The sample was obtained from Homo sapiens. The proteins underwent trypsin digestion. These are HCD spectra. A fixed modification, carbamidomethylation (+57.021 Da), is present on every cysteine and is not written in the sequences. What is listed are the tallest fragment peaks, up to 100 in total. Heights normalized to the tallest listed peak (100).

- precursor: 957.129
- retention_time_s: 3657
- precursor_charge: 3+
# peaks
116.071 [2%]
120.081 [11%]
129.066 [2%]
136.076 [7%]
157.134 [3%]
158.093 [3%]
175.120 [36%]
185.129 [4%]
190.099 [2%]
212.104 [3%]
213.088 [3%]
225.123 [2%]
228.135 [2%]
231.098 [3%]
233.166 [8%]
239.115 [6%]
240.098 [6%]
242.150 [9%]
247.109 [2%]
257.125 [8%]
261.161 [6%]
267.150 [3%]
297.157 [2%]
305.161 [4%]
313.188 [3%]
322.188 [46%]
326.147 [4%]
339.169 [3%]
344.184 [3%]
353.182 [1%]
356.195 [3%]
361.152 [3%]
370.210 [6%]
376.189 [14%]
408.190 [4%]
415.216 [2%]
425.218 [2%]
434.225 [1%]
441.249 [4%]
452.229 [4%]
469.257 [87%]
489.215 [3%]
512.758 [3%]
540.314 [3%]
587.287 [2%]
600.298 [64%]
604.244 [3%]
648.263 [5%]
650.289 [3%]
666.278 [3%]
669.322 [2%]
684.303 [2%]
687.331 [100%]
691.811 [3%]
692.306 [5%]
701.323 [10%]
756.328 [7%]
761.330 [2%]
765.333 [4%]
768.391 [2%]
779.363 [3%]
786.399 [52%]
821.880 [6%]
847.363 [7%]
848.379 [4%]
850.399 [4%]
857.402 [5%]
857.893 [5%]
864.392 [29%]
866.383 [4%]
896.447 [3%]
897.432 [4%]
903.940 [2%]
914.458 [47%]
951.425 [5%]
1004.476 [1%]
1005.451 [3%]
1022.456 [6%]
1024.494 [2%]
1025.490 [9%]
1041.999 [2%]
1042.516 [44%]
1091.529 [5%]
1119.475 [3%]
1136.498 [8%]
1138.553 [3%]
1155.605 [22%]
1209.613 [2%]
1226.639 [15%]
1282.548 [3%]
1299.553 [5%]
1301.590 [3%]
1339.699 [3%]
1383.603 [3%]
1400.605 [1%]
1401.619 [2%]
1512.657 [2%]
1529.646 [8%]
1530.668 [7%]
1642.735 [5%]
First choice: FLDPNNYSANYTEIALQQVSMFFR picked at isotope +1
Estimated confidence: 90%
Modifications: none
Molecular formula: C131H190N32O39S
Theoretical neutral mass: 2867.3589 Da
Matched intensity: 83%
Bonds covered: 20 of 23
Source protein: PX domain-containing protein kinase-like protein (PXK, Q7Z7A4)
Location: 118-141
Protein's organism: Homo sapiens
Observed mass: 2868.365 Da (M+1 peak)
Order not shown by the fragments: F1-L2, P4-N5, Y11-T12
Peak identities:
  120.081 F immonium
  136.076 Y immonium
  157.134 int. IA-CO
  158.093 y1-NH3+
  175.120 y1+
  185.129 int. IA
  212.104 int. PN
  213.088 int. DP
  228.135 int. QV
  231.098 int. TE
  233.166 a2+
  242.150 int. LQ
  257.125 int. QQ
  261.161 b2+
  305.161 y2-NH3+
  313.188 int. ALQ
  322.188 y2+
  326.147 int. PNN
  344.184 int. TEI
  356.195 int. QQV
  370.210 int. LQQ
  376.189 b3+
  441.249 int. ALQQ
  452.229 y3-NH3+
  469.257 y3+
  489.215 int. PNNY
  512.758 y8-H2O++
  587.287 b5+
  600.298 y4+
  669.322 y5-H2O+
  684.303 b6-NH3+
  687.331 y5+
  701.323 b6+
  768.391 y6-H2O+
  786.399 y6+
  847.363 b7-NH3+
  864.392 b7+
  896.447 y7-H2O+
  897.432 y7-NH3+
  914.458 y7+
  951.425 b8+
  1022.456 b9+
  1025.490 y8-NH3+
  1042.516 y8+
  1119.475 b10-NH3+
  1136.498 b10+
  1155.605 y9+
  1209.613 y10-NH3+
  1226.639 y10+
  1282.548 b11-NH3+
  1400.605 b12+
  1401.619 b12+ iso1
  1529.646 b13+
  1642.735 b14+